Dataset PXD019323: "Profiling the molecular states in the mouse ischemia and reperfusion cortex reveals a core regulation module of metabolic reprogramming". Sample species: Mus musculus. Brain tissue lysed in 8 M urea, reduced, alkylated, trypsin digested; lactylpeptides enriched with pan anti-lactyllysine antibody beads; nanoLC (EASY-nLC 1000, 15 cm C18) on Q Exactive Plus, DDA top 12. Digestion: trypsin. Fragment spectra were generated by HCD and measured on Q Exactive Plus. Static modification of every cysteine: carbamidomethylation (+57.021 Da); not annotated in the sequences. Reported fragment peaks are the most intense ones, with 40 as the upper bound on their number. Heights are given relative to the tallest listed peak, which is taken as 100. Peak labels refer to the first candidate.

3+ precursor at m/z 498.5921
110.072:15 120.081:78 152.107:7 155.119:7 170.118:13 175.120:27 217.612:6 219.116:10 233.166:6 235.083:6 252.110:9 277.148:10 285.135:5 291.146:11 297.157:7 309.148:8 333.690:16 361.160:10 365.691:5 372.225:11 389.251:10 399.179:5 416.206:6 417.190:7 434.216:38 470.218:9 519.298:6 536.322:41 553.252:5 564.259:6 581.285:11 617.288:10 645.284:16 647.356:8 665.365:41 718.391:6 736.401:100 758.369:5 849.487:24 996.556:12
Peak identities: y5+ at 736.401 | imm(F) at 120.081 | y4+ at 665.365 | y3+ at 536.322 | b4-CH4SO+ at 434.216 | y1+ at 175.120 | y6+ at 849.487 | b5+ at 645.284 | imm(H) at 110.072 | y7+ at 996.556 | b5-CH4SO+ at 581.285 | y2-NH3+ at 372.225 | y2+ at 389.251 | a5+ at 617.288 | a2+ at 219.116 | internal NH at 252.110 | y4-H2O+ at 647.356 | b3-CH4SO+ at 297.157 | y5-H2O+ at 718.391 | y3-NH3+ at 519.298 | b6+ at 758.369 | internal NHF at 399.179 | internal HF at 285.135
Likeliest peptide: M(ox)VNHFIAEFK(hib)R
Est. probability: 90%
PTMs: oxidation on M1 and hydroxyisobutyrylation on K10
Theoretical neutral mass: 1492.7497 Da
Precursor mass error: +3.2 ppm
Backbone bonds with an ion: 7 of 10
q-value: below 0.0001
Source protein: Heat shock cognate 71 kDa protein (Hspa8, P63017)
Protein's organism: Mus musculus
Residues whose order the peaks leave open: M1-H4